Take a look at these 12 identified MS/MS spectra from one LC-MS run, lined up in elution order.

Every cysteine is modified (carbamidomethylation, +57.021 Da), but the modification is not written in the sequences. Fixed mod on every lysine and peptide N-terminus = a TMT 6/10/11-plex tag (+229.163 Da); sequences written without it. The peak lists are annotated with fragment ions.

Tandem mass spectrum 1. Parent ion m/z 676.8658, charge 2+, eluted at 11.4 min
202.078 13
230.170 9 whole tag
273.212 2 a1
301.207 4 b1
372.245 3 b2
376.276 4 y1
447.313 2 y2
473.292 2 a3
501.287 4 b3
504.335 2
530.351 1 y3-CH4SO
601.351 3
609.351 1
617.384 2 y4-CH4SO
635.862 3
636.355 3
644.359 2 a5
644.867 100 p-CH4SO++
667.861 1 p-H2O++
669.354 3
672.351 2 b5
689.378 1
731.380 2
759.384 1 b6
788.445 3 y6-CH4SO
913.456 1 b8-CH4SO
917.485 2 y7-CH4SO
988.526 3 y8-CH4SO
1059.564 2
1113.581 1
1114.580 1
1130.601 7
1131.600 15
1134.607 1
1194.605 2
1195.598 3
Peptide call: AAEGNSM(ox)AK (90%)
Calculated mass: 1351.7171 Da
Observed mass: 1351.717 Da

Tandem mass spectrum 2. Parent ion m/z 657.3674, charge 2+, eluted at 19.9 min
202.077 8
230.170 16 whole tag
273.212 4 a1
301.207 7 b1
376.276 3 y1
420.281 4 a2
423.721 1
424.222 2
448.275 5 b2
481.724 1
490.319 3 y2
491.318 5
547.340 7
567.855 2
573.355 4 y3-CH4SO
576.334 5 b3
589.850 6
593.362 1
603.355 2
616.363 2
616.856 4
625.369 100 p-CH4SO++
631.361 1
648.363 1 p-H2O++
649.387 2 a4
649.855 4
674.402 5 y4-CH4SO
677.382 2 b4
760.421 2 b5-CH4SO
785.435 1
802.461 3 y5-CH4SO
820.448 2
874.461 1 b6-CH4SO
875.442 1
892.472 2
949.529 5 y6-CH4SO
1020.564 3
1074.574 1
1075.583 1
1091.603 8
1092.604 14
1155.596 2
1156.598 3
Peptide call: AFQTM(ox)NK (90%)
Calculated mass: 1312.7215 Da
Observed mass: 1312.720 Da

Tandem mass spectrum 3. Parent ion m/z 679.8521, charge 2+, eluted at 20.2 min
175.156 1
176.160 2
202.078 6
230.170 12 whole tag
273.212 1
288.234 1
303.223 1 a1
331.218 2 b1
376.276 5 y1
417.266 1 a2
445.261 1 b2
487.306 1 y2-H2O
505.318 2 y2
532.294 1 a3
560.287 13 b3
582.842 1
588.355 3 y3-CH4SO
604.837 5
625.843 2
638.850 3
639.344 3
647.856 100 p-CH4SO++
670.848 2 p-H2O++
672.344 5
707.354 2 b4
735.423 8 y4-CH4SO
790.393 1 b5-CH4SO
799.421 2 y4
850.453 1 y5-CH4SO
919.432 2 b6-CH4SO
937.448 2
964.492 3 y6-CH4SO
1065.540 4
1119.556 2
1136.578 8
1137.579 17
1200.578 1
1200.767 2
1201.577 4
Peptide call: TNDFM(ox)EK (90%)
Calculated mass: 1357.6953 Da
Observed mass: 1357.690 Da

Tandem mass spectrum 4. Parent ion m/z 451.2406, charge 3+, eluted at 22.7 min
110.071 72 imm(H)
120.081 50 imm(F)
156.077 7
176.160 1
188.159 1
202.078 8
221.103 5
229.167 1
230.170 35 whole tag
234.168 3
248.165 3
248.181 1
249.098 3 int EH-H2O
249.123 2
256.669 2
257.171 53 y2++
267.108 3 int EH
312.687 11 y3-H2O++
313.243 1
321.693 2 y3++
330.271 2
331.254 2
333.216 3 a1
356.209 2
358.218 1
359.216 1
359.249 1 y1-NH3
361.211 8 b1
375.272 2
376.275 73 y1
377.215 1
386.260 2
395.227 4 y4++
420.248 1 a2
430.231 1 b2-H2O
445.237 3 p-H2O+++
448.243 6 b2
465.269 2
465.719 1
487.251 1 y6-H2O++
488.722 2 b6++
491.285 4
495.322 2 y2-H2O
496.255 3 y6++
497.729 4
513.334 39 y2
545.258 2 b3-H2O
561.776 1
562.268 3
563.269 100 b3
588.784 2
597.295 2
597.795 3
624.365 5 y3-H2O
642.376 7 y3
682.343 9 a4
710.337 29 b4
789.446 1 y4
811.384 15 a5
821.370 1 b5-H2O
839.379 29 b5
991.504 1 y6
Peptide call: MSDFEHK (98%)
Calculated mass: 1350.7008 Da
Observed mass: 1350.700 Da

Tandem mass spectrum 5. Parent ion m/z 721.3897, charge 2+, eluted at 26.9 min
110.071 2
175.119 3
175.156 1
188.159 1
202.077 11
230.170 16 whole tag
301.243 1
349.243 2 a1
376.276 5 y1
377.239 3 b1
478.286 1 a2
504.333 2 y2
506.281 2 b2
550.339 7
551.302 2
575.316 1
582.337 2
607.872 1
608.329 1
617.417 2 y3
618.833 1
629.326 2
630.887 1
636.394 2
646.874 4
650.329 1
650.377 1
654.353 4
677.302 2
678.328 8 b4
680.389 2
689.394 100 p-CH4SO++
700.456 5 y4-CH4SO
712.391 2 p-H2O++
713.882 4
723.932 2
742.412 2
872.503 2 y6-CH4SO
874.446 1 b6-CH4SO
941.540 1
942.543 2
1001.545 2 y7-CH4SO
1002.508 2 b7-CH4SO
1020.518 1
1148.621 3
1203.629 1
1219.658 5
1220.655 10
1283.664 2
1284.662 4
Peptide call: FEGDM(ox)LQK (90%)
Calculated mass: 1440.7688 Da
Observed mass: 1440.765 Da

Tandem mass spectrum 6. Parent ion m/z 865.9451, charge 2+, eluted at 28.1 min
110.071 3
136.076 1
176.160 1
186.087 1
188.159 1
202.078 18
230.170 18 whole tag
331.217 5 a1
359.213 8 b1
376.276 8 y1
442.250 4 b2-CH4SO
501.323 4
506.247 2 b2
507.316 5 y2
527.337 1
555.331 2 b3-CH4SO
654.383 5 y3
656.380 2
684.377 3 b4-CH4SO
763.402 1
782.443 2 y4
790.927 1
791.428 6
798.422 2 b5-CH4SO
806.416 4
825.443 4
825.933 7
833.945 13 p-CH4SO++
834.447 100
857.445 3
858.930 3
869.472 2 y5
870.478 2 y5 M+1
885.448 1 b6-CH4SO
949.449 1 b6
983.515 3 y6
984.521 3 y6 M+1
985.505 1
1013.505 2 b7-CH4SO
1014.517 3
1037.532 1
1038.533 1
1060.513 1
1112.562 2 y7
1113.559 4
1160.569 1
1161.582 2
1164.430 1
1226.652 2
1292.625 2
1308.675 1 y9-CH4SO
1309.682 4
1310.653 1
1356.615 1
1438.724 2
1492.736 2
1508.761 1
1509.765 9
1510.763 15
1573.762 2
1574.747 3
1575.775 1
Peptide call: EM(ox)IENSQFMK (90%)
Calculated mass: 1729.8785 Da
Observed mass: 1729.876 Da

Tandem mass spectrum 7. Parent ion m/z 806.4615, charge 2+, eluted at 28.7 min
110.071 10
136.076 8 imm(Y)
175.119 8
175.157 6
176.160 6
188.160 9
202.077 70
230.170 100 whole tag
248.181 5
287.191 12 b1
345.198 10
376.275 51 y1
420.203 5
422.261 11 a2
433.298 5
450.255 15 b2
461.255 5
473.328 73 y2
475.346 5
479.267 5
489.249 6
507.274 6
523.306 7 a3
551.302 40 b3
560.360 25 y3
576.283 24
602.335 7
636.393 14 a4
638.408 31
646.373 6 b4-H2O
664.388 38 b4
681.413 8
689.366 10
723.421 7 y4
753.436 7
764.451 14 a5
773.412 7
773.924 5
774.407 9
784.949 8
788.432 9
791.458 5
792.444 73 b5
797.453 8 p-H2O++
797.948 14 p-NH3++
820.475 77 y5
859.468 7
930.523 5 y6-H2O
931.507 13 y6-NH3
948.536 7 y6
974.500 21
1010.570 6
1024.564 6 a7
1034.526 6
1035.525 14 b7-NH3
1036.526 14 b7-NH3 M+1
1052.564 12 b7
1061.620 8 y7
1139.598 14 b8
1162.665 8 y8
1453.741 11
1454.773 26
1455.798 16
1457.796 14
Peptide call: GYTIQPYSPK (99%)
Calculated mass: 1610.9074 Da
Observed mass: 1610.908 Da

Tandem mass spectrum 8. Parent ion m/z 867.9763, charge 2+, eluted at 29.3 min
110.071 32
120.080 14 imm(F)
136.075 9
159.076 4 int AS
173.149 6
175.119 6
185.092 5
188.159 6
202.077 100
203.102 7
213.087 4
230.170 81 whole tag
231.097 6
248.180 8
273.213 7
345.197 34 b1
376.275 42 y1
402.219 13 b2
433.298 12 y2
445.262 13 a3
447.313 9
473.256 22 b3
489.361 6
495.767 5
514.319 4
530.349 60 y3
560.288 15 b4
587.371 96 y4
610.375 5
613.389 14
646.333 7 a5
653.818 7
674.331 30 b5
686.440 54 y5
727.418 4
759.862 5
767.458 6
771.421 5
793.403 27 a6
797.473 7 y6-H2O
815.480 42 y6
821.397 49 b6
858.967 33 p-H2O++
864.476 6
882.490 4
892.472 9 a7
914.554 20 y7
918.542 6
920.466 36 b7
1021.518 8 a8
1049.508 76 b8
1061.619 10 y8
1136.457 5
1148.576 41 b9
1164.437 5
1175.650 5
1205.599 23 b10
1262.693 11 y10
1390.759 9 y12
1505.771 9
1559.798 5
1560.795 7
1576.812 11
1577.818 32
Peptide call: DGASNFVEVGPGK (99%)
Calculated mass: 1733.9354 Da
Observed mass: 1733.938 Da

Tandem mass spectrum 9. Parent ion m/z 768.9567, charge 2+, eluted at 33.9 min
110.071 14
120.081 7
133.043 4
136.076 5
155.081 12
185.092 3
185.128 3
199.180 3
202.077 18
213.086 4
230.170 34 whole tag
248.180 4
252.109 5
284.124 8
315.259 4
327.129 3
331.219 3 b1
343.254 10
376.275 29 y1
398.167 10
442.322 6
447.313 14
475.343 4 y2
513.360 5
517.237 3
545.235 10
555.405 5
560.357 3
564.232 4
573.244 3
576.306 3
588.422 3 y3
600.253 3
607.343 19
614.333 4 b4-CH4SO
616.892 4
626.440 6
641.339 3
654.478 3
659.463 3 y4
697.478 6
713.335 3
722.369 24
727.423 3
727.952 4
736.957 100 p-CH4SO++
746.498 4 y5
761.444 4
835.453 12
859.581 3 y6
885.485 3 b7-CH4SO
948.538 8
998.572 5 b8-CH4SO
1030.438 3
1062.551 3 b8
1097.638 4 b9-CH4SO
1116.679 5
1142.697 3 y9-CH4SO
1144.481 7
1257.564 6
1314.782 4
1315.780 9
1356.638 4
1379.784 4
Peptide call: TM(ox)AELSALVK (90%)
Calculated mass: 1535.8999 Da
Observed mass: 1535.899 Da

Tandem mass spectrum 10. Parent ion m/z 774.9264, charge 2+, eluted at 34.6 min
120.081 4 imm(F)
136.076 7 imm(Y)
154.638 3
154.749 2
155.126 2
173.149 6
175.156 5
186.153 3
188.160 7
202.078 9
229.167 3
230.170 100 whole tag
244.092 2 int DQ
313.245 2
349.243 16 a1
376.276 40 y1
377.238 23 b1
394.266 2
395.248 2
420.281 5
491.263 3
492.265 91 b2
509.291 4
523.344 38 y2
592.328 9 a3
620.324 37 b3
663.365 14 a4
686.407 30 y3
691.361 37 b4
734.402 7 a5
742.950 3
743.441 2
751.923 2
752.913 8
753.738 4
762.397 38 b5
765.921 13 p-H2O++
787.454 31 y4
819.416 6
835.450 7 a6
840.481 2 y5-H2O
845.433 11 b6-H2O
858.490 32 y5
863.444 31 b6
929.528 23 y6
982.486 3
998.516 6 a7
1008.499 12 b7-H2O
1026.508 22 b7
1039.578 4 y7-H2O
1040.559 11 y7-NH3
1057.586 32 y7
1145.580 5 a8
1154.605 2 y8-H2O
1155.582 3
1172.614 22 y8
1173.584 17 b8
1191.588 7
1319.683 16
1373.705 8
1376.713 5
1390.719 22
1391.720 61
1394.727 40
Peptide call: FDQAATYFK (99%)
Calculated mass: 1547.8390 Da
Observed mass: 1547.838 Da

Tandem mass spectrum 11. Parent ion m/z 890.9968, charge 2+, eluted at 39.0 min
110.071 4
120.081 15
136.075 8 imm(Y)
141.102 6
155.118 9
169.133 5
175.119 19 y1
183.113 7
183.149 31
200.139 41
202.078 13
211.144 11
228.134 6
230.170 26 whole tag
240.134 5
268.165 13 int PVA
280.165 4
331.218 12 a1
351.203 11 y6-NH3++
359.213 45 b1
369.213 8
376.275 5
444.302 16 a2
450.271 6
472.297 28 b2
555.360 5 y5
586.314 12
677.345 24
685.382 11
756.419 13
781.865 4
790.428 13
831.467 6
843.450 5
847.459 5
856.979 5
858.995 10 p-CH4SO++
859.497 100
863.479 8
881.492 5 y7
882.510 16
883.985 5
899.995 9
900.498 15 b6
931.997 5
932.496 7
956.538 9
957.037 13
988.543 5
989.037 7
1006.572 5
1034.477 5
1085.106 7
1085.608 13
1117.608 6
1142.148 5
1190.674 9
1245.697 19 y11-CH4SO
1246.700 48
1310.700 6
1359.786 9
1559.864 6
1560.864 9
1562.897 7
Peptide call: EIPAM(ox)IYYPVALR (90%)
Calculated mass: 1779.9796 Da
Observed mass: 1779.979 Da

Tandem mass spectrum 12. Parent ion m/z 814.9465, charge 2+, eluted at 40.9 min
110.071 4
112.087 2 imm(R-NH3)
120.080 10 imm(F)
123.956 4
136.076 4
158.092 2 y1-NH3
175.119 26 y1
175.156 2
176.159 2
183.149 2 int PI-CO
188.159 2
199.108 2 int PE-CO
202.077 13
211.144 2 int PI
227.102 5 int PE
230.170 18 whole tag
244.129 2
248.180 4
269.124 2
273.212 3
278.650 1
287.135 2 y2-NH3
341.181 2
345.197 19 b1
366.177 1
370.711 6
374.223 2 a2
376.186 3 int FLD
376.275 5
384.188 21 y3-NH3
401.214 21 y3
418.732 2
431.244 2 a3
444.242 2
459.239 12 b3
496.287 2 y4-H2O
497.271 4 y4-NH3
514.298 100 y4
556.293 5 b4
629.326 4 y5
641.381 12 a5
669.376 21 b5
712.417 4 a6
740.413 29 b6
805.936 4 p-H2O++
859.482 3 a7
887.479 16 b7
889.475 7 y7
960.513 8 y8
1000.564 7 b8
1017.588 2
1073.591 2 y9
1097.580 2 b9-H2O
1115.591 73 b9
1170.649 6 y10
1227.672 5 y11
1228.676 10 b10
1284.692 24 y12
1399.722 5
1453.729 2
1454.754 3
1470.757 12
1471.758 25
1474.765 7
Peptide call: DGGPIAFLDIPER (99%)
Calculated mass: 1627.8773 Da
Observed mass: 1627.878 Da

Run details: The sample comes from Chryseobacterium sp. P567. Cleavage enzyme: trypsin. The peptide ions were fragmented by HCD; the mass spectrometer was Orbitrap Exploris 480.